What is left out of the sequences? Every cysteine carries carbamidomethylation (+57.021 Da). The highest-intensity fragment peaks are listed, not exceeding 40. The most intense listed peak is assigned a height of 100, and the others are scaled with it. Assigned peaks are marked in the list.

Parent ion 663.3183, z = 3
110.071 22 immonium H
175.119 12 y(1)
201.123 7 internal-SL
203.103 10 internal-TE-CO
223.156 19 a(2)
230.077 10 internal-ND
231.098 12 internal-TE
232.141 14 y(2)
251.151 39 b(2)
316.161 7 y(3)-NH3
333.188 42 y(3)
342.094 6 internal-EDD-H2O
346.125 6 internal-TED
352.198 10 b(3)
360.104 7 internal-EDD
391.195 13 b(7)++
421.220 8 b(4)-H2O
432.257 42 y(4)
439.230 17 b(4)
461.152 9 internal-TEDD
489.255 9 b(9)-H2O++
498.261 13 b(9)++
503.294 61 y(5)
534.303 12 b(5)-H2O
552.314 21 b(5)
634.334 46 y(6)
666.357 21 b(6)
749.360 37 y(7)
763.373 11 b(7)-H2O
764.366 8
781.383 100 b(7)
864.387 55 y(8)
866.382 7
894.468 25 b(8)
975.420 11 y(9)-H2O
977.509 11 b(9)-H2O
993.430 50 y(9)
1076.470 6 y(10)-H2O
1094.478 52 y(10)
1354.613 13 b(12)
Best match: HLTSLNDLTEDDMAVTGR
ID confidence: confident
Close rivals: n/a
Elemental formula: C81H134N24O32S; Calculated mass: 1986.9317 Da; Precursor mass error: +0.7 ppm; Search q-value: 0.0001; Organism: Dehalobacter restrictus; Measured neutral mass: 1986.933 Da; Order not shown by the fragments: H1-L2

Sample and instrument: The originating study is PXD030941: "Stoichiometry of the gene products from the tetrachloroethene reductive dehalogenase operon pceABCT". Organism of origin: Dehalobacter restrictus. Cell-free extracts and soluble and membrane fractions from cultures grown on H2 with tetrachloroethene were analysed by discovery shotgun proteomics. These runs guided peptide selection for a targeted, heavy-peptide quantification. Digestion protease: trypsin. Which instrument and fragmentation? Orbitrap Exploris 480 and HCD.